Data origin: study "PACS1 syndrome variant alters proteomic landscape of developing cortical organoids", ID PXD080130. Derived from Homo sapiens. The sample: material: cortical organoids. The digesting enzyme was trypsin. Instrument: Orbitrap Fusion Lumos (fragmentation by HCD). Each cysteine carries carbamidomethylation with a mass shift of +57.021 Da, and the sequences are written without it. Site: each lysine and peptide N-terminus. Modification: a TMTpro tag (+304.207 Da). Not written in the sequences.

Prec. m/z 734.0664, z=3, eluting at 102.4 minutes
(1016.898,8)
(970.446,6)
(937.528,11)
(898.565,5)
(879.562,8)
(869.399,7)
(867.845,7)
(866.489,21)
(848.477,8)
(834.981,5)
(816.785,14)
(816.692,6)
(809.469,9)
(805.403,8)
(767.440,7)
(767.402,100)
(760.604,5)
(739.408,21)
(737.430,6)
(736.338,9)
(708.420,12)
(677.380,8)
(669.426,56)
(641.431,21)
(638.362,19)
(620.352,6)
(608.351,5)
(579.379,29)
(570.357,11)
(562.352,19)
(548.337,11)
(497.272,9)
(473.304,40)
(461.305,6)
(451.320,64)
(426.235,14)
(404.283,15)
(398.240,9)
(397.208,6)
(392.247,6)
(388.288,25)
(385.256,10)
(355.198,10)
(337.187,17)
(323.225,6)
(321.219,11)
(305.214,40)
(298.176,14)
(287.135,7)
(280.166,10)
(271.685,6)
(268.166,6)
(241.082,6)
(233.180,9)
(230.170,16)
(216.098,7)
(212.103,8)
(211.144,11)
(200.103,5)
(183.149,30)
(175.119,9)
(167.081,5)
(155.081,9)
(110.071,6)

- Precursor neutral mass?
  2199.177 Da, obtained as 3 × (m/z − 1.00728).

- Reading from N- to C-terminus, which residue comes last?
  The residue is lysine (K).

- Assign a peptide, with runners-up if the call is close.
  VS[Phospho]PVPLSGAAAGTEQK (99%)

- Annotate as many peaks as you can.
  y(1) 451.320 | y(2) 579.379 | y(3) 708.420 | y(4) 809.469 | y(5) 866.489 | y(6) 937.528 | b(1) 404.283 | b(4) 767.402 | y(2)-NH3 562.352 | y(5)-H2O 848.477 | b(2)-H3PO4 473.304 | b(3)-H3PO4 570.357 | b(4)-H3PO4 669.426 | b(6)-H3PO4 879.562 | a(4) 739.408 | int. PL-CO 183.149 | int. GAA 200.103 | int. PL 211.144 | int. SGA 216.098 | int. PLS-H2O 280.166 | int. SGAA 287.135 | int. PLS 298.176 | int. PLSG 355.198 | int. PLSGA 426.235 | int. PLSGAA 497.272 | cleaved tag 305.214

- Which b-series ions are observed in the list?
  b1 and b4.

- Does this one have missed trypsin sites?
  Zero missed sites.

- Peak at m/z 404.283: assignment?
  The peak at m/z 404.283 is b(1): the first residue (V), charge 1+.